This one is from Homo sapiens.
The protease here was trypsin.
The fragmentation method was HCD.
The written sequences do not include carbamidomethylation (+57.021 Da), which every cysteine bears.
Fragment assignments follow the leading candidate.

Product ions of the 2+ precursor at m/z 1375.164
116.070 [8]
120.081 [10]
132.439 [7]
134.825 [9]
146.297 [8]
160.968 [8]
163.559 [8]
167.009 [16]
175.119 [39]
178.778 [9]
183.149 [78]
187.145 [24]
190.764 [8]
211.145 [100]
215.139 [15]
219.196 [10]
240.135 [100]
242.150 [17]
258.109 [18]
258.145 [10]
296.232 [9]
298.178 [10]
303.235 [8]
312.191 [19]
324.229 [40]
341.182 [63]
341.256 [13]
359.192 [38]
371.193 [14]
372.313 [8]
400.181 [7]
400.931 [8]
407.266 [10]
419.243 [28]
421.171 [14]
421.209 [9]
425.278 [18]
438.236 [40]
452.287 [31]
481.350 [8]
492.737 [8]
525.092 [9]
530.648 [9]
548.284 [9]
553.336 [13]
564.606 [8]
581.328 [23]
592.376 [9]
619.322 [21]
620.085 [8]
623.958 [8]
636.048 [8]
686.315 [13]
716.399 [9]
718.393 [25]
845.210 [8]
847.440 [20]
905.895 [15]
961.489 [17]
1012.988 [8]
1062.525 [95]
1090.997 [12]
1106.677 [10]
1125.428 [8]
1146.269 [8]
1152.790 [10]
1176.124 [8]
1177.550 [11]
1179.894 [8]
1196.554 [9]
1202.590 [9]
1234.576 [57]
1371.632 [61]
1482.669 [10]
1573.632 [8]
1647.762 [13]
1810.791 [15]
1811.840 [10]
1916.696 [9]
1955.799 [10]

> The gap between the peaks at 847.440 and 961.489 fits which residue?
The residue matching the gap of 114.049 is asparagine (N), residue mass 114.043.

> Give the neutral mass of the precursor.
2748.313 Da; that is (m/z − 1.00728) times 2.

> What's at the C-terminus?
Arginine (R)

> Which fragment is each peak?
ion	m/z
y1 +R	175.119
y3 +ML	419.243
y4 +E	548.284
y5 +A	619.322
y6 +V	718.393
y7 +E	847.440
y8 +N	961.489
y9 +T	1062.525
y10 +D	1177.550
y11 +G	1234.576
y12 +H	1371.632
y12^2+	686.315
y14 +FE	1647.762
y15 +Y	1810.791
y15^2+	905.895
y18^2+ +IQE	1090.997
b2 +[Carbamyl]-TL	258.145
b3 +T	359.192
y13-H2O	1482.669
b2-H2O	240.135
b3-H2O	341.182
b4-H2O	438.236
internal PI-CO	183.149
internal LT-CO	187.145
internal PI	211.145
internal LT	215.139
internal IQ	242.150
internal QE	258.109
internal LTP	312.191
internal PII	324.229
internal IQE	371.193
internal QEY	421.171
internal LTPI	425.278
internal PIIQ	452.287
internal PIIQE	581.328
imm. F	120.081

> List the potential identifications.
[Carbamyl]-TLTPIIQEYFEHGDTNEVAEMLR
Match confidence: 99%
Alternative assignments: none close

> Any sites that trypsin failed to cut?
No, none.

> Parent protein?
Programmed cell death protein 4 (PDCD4, Q53EL6), residues 167 to 189.

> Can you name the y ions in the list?
y1, y3, y4, y5, y6, y7, y8, y9, y10, y11, y12, y14, y15 and y18.

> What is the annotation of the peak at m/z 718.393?
m/z 718.393 is y6: the last 6 residues (VAEMLR), charge 1+.